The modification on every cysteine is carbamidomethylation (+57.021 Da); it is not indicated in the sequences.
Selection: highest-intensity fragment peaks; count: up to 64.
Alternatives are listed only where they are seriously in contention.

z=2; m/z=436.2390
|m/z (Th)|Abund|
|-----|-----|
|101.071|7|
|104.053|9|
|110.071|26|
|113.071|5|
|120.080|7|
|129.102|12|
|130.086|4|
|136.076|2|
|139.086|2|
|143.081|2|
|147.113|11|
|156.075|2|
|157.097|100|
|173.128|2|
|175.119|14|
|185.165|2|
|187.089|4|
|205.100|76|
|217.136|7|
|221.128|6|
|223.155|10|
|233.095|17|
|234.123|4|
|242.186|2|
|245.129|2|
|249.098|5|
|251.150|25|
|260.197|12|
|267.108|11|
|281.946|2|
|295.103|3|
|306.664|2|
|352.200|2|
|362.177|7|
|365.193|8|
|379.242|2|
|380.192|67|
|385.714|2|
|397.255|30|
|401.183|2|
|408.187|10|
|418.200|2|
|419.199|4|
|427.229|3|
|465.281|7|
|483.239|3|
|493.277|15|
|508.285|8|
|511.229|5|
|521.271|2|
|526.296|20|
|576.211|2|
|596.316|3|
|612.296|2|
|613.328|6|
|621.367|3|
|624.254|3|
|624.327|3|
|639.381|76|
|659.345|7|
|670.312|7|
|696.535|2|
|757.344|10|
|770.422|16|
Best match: TMLEHLK (0.99)
Mods: none
Matched intensity: 65%
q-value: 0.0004
Order not shown by the fragments: none
Peak identities:
m/z 205.100: a2
m/z 639.381: y5
m/z 380.192: LEH internal
m/z 397.255: y3
m/z 110.071: H immonium
m/z 251.150: HL internal
m/z 526.296: y4
m/z 233.095: b2
m/z 770.422: y6
m/z 493.277: LEHL internal
m/z 260.197: y2
m/z 129.102: y1-H2O
m/z 147.113: y1
m/z 267.108: EH internal
m/z 223.155: HL-CO internal
m/z 104.053: M immonium
m/z 508.285: y4-H2O
m/z 217.136: ML-CO internal
m/z 511.229: MLEH internal
m/z 249.098: EH-H2O internal
m/z 130.086: y1-NH3
m/z 427.229: precursor-H2O++
m/z 621.367: y5-H2O
m/z 242.186: y2-H2O
m/z 385.714: y6++
m/z 379.242: y3-H2O
m/z 245.129: ML internal

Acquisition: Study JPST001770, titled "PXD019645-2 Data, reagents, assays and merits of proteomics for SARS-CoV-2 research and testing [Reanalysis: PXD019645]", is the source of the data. The enzyme used for digestion was trypsin. MS instrument: Orbitrap Fusion Lumos.